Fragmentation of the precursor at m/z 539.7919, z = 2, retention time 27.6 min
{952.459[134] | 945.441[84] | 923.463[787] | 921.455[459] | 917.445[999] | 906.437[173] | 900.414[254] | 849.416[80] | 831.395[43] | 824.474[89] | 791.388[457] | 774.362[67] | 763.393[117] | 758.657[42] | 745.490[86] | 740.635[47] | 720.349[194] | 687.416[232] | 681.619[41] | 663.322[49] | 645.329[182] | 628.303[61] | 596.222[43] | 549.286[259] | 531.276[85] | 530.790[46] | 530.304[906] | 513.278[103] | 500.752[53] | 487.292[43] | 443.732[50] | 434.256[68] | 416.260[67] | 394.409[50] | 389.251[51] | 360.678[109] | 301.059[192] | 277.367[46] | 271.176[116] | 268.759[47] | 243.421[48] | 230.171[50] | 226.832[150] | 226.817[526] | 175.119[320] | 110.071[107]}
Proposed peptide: (+304.21)-EDNGAIR - 99%
Elemental formula: C38[13C]7H76N12[15N]2O16
Calculated monoisotopic mass: 1077.5739 Da
Mass error: -4.3 ppm
Backbone bonds with an ion: 6 of 6
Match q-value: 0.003
Residues whose order the peaks leave open: none
Fragment matches: y1 at 175.119; y2-NH3 at 271.176; y4 at 416.260; b1 at 434.256; y5-NH3 at 513.278; y5 at 530.304; p-H2O 2+ at 530.790; p-NH3 2+ at 531.276; b2 at 549.286; y6-NH3 at 628.303; y6 at 645.329; b3 at 663.322; b4 at 720.349; a5 at 763.393; b5-NH3 at 774.362; b5 at 791.388

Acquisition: Digest: trypsin. Spectrometer: Orbitrap Fusion Lumos.